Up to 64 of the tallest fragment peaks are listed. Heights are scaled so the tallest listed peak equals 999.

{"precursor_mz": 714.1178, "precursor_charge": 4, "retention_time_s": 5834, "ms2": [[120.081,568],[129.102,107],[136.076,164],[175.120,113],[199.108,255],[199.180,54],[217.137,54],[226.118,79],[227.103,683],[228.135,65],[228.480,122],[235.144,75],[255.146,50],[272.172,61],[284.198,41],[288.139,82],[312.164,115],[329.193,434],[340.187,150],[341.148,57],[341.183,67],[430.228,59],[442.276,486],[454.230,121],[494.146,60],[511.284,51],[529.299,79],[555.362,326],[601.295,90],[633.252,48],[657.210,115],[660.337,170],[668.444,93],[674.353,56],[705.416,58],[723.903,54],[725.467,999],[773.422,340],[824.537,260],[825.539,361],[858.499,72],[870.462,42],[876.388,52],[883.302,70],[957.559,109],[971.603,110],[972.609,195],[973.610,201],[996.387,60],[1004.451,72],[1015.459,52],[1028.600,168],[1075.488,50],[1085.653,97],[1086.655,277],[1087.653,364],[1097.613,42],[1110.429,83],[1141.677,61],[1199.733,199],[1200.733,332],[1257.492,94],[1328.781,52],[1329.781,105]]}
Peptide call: VSDKVMIPQDEYPEINFVGLLIGPR, carrying an aluminium ion in place of three protons (+23.958 Da) at an undetermined site (prob. 90%)
Peak assignments: 175.120 = y1 | 272.172 = y2 | 329.193 = y3 | 442.276 = y4 | 555.362 = y5 | 668.444 = y6 | 725.467 = y7 | 824.537 = y8 | 971.603 = y9 | 1085.653 = y10 | 430.228 = b4 | 529.299 = b5 | 660.337 = b6 | 773.422 = b7 | 870.462 = b8 | 1015.459 = b17²⁺ | 255.146 = y2-NH3 | 312.164 = y3-NH3 | 511.284 = b5-H2O | 876.388 = b15-NH3²⁺ | 199.108 = internal-PE-CO | 226.118 = internal-PQ | 227.103 = internal-PE | 228.135 = internal-IN | 284.198 = internal-GLL | 340.187 = internal-PEI | 341.148 = internal-PQD | 454.230 = internal-IPQD | 494.146 = internal-PQDE(al) | 601.295 = internal-PEINF | 657.210 = internal-PQDE(al)Y | 120.081 = imm(F) | 136.076 = imm(Y)

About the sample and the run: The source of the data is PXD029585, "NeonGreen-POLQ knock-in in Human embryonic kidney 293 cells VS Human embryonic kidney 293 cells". Sample: Homo sapiens. Recorded for this sample: strain: HEK-293T; material: nuclear extract; extract: mNeonGreen-Trap immunoprecipitation. For digestion, trypsin was used. MS2 spectra: HCD, acquired on Orbitrap Exploris 480.